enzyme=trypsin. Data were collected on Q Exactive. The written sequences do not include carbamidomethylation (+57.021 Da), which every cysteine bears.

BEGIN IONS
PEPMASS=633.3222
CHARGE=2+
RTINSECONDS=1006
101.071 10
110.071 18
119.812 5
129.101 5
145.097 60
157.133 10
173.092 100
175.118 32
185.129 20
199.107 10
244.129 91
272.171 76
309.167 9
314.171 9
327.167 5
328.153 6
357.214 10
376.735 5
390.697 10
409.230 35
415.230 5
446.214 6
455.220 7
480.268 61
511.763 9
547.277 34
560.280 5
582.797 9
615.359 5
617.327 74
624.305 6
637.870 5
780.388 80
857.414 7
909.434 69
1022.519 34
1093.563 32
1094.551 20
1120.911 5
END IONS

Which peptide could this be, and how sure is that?
TAALEYHAHPR [99%]

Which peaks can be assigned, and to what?
Imm-H 110.071; a2 145.097; int AL-CO 157.133; b2 173.092; y1 175.118; int AL 185.129; b3 244.129; y2 272.171; y5^2 309.167; int ALE 314.171; b4 357.214; y6^2 390.697; y3 409.230; y7-H2O^2 446.214; y7^2 455.220; y4 480.268; y8^2 511.763; y9^2 547.277; y10^2 582.797; y5 617.327; y6 780.388; b8 857.414; y7 909.434; y8 1022.519; y9 1093.563

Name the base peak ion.
That's b2 at m/z 173.092, in other words the first 2 residues (TA), charge 1+.

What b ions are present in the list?
b2, b3, b4 and b8.

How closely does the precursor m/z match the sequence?
Theoretical m/z 633.3229; mass error -1.1 ppm.